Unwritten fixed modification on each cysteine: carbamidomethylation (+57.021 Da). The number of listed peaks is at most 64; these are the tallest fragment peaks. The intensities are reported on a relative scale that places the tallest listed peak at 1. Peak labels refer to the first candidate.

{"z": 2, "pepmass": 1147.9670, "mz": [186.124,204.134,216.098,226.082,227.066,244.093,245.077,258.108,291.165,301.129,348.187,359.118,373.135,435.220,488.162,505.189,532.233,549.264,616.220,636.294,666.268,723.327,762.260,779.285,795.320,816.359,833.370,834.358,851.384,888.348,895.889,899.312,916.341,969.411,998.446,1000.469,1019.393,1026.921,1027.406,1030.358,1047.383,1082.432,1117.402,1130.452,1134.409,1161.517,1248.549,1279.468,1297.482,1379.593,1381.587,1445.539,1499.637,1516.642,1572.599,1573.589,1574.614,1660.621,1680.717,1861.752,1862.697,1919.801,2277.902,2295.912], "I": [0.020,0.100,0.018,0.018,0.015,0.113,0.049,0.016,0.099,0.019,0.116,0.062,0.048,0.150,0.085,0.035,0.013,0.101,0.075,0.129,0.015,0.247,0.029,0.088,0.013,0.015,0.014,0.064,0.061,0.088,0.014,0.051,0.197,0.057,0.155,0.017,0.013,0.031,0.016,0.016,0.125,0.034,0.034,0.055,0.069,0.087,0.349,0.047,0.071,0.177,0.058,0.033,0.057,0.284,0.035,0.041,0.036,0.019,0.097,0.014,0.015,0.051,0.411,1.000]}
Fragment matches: y(2)-H2O 186.12 | y(2) 204.13 | a(2) 216.10 | b(2)-H2O 226.08 | b(2)-NH3 227.07 | b(2) 244.09 | internal ED 245.08 | internal EQ 258.11 | y(3) 291.17 | internal YH 301.13 | y(4) 348.19 | b(3) 359.12 | internal DEQ 373.14 | y(5) 435.22 | b(4) 488.16 | y(6)-NH3 532.23 | y(6) 549.26 | b(5) 616.22 | y(7) 636.29 | y(8) 723.33 | b(6)-NH3 762.26 | b(6) 779.29 | y(9)-H2O 833.37 | y(9)-NH3 834.36 | y(9) 851.38 | a(7) 888.35 | b(7)-NH3 899.31 | b(7) 916.34 | y(10) 998.45 | a(8) 1019.39 | b(8)-NH3 1030.36 | b(8) 1047.38 | y(19)-NH3²⁺ 1082.43 | b(9) 1134.41 | y(11) 1161.52 | y(12) 1248.55 | b(10)-H2O 1279.47 | b(10) 1297.48 | y(13) 1379.59 | y(14) 1516.64 | b(12) 1572.60 | b(12) isotope 1573.59 | y(17)-NH3 1919.80
ID: NEDEQYHMSYFQSSNSGSGK, 99%
Modified residues: none
Formula: C95H135N27O38S
Calculated mass: 2293.9182 Da
Explained intensity: 64%
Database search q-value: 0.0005
Protein's organism: Nematostella vectensis
Neutral mass: 2293.919 Da
Order taken from the database: N1-E2, G19-K20

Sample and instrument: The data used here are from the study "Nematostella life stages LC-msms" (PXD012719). Source organism: Nematostella vectensis. Digested with trypsin. Instrument | Q Exactive. Peaks come from MaxQuant's processed lists, in which most multiply charged fragments are given as 1+.